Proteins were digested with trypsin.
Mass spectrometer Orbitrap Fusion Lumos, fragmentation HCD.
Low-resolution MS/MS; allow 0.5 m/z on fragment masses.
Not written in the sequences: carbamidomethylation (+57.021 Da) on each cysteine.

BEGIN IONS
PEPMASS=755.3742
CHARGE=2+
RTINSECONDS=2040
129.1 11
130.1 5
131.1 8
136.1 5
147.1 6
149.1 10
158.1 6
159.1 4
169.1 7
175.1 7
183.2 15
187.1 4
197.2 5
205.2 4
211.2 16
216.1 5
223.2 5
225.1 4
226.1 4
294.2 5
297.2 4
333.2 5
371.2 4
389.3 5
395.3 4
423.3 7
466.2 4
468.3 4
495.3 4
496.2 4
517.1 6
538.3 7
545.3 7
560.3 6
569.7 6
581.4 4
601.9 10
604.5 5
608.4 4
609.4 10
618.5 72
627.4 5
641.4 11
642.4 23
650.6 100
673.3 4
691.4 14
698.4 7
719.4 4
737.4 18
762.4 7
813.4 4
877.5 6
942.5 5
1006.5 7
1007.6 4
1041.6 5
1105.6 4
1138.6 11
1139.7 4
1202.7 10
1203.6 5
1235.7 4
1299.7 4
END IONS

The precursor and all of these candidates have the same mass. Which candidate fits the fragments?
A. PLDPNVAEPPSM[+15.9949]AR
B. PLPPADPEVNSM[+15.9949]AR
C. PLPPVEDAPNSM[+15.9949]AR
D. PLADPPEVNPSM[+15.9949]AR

C, peptide PLPPVEDAPNSM[+15.9949]AR. How many b and y ions does each candidate match? 5 for A, 7 for B, 11 for C and 6 for D.

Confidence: 99%
Peak annotations: y1-NH3 at 158.1; y1 at 175.1; a2 at 183.2; b2 at 211.2; y11 2+ at 601.9; y12-H2O 2+ at 641.4; y12 2+ at 650.6; y6-H2O at 673.3; y6 at 691.4; y7 at 762.4; y8 at 877.5; y9 at 1006.5; y9 isotope at 1007.6; y10 at 1105.6; y11 at 1202.7; y11 isotope at 1203.6; y12 at 1299.7